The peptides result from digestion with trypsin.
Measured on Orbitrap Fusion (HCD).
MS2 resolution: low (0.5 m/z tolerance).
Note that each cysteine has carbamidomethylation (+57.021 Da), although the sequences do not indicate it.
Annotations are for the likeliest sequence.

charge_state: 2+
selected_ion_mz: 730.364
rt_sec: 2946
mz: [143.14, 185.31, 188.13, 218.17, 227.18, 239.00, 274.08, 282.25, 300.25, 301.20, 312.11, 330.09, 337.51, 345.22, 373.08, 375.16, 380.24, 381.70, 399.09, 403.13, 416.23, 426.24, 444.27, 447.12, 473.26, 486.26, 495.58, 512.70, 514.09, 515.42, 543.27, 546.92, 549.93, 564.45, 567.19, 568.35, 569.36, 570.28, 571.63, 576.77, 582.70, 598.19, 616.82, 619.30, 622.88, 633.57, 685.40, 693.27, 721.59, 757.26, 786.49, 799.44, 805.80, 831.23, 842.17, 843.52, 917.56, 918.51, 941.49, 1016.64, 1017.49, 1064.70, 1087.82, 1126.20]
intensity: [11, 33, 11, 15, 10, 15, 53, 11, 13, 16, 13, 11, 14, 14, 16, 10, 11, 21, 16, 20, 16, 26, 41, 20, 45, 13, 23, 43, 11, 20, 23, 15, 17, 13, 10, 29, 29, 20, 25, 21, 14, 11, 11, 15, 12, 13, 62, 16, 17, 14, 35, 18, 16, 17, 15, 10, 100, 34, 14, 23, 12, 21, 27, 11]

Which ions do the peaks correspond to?
274.08 b3
345.22 a4
373.08 b4
416.23 y3 or a5
426.24 b5-H2O
444.27 b5
473.26 y4
515.42 a6
543.27 b6
685.40 y6
721.59 p-H2O²⁺
786.49 y7
917.56 y8
918.51 y8 M+1
1016.64 y9
1017.49 y9 M+1

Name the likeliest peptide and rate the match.
1. TGDVAVMTPDGQIR: 0.99

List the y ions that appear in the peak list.
y4, y6, y7, y8 and y9.

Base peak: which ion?
You are looking at y8 at m/z 917.56, which corresponds to the last 8 residues (MTPDGQIR), charge 1+.

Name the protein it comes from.
Long-chain-fatty-acid--CoA ligase (BK022_19075, A0A1S1P2B6), residues 457 to 470 (other genes whose proteins hold it: 2).